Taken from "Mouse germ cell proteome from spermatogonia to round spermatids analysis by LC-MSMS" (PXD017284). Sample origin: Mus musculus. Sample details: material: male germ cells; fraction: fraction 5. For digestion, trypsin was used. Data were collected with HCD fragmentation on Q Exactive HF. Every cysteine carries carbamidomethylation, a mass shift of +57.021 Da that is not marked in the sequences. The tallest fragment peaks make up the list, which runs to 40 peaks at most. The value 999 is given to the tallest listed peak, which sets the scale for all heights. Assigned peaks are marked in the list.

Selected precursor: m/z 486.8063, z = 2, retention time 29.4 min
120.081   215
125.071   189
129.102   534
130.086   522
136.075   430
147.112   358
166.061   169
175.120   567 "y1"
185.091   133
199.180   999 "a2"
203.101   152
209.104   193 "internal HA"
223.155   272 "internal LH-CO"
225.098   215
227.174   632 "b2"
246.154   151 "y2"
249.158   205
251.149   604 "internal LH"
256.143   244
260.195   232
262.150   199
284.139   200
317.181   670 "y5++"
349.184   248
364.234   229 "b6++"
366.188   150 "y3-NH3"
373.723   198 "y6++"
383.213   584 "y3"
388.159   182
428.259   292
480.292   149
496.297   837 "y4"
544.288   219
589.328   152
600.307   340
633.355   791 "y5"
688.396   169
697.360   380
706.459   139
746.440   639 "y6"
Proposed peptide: LLLHLHAR
Assignment confidence: 0.99
Next best: none
Elemental formula: C45H77N15O9; Backbone bonds with an ion: 6 of 7; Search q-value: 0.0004; Species: Mus musculus; Measured neutral mass: 971.598 Da